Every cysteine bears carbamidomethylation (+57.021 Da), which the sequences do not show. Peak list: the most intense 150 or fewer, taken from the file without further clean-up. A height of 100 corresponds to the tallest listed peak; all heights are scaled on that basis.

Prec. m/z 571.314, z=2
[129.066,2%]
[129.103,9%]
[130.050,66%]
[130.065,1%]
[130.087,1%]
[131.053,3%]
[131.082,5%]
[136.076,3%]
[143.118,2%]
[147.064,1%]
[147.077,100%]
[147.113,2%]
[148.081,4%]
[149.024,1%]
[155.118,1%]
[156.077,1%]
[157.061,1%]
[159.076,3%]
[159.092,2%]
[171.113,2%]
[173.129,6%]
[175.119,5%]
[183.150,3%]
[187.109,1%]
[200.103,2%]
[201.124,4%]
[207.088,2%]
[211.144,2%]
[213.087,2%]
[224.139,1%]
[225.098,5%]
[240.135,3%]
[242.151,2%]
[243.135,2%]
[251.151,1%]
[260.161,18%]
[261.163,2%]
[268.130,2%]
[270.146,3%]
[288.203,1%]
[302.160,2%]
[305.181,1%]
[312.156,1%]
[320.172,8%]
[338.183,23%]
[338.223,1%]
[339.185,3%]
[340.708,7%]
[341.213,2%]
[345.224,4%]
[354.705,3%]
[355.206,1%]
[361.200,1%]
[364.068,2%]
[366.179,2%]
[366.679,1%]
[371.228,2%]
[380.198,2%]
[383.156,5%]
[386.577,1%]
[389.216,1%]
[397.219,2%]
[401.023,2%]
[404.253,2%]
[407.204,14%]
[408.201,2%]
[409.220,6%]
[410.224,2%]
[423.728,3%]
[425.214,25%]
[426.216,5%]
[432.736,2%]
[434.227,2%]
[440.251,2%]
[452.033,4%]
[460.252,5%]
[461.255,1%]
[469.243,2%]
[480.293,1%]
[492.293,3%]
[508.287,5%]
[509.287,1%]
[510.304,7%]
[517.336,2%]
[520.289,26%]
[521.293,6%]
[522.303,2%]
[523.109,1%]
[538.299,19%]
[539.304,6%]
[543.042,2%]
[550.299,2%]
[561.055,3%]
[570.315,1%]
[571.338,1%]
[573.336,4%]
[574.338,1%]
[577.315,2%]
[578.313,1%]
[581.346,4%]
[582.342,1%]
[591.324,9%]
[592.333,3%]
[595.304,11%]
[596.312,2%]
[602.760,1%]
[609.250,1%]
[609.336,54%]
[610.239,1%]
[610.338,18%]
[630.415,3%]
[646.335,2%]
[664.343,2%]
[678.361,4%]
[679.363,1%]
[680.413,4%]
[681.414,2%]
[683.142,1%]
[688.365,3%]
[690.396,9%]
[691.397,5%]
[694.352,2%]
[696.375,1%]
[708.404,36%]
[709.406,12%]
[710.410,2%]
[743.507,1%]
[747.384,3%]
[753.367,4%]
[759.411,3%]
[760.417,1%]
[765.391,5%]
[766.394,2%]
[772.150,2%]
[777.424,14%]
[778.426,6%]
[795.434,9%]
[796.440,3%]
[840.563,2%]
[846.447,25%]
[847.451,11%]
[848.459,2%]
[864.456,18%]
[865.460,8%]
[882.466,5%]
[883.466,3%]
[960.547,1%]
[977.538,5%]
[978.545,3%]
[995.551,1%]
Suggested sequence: SLHSIAVSSIQ [near certain, 99%]
Elemental formula: C49H84N14O17
Calculated mass: 1140.6139 Da
Share of listed intensity explained: 72%
Bond coverage: 9 of 10
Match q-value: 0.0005
Protein: Gap junction alpha-8 protein (GJA8, P48165)
Precursor neutral mass: 1140.613 Da
Specificity: one end was not made by the enzyme
Residues whose order the peaks leave open: S1-L2
Matched peaks: 147.077 y1 | 130.050 y1-NH3 | 609.336 b6 | 708.404 b7 | 520.289 b5-H2O | 425.214 b4 | 338.183 b3 | 538.299 b5 | 610.338 b6 isotope | 260.161 y2 | 864.456 b9-H2O | 777.424 b8-H2O | 407.204 b4-H2O | 709.406 b7 isotope | 591.324 b6-H2O | 795.434 b8 | 690.396 b7-H2O | 865.460 b9-H2O isotope | 320.172 b3-H2O | 510.304 a5 | 173.129 a2 | 778.426 b8-H2O isotope | 521.293 b5-H2O isotope | 539.304 b5 isotope | 409.220 internal HSIA | 225.098 internal HS | 426.216 b4 isotope | 882.466 b9 | 691.397 b7-H2O isotope | 977.538 b10-H2O | 148.081 y1 isotope | 680.413 a7 | 201.124 b2 | 339.185 b3 isotope | 354.705 b7++ | 978.545 b10-H2O isotope | 883.466 b9 isotope | 131.053 y1-NH3 isotope | 796.440 b8 isotope | 207.088 internal HS-H2O | 397.219 a4 | 434.227 y4 | 243.135 y2-NH3 | 242.151 y2-H2O | 143.118 internal AV-CO | 261.163 y2 isotope | 681.414 a7 isotope | 710.410 b7 2nd isotope | 129.066 y1-H2O | 410.224 internal HSIA isotope | 371.228 internal SIAV | 432.736 b9-H2O++ | 171.113 internal AV | 355.206 b7++ isotope | 251.151 internal LH | 389.216 b8-H2O++ | 187.109 internal VS | 995.551 b10

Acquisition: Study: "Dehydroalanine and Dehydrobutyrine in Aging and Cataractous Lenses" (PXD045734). Source organism: Homo sapiens. Experimental condition: material: lens fiber cells; extract: urea-insoluble fraction. Digestion enzyme: trypsin. MS2 spectra: HCD, acquired on Q Exactive.